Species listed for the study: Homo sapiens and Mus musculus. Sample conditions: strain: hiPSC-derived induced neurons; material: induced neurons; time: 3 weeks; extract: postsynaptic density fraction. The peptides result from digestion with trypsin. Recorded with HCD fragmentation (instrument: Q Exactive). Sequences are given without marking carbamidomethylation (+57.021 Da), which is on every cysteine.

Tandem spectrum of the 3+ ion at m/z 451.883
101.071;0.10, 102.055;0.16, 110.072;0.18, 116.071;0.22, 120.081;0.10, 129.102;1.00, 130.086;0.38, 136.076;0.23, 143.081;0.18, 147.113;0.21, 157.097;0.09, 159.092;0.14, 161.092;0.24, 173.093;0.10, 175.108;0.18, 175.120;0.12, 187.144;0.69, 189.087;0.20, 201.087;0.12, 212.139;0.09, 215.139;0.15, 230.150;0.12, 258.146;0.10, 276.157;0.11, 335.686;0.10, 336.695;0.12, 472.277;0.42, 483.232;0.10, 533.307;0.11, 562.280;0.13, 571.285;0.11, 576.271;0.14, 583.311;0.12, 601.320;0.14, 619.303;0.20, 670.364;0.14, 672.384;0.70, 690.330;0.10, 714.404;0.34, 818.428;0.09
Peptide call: TTWM[Oxidation]KADEVEK
Confidence: high
Formula: C58H92N14O21S; Monoisotopic mass: 1352.6282 Da; Share of listed intensity explained: 35%; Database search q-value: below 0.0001; Neutral mass: 1352.627 Da; Order taken from the database: D7-V9
Peak identities: 147.113 y1 | 276.157 y2 | 619.303 y5 | 690.330 y6 | 818.428 y7 | 483.232 y8^2+ | 576.271 y9^2+ | 129.102 y1-H2O | 130.086 y1-NH3 | 258.146 y2-H2O | 175.108 a2 | 102.055 immonium E | 159.092 immonium W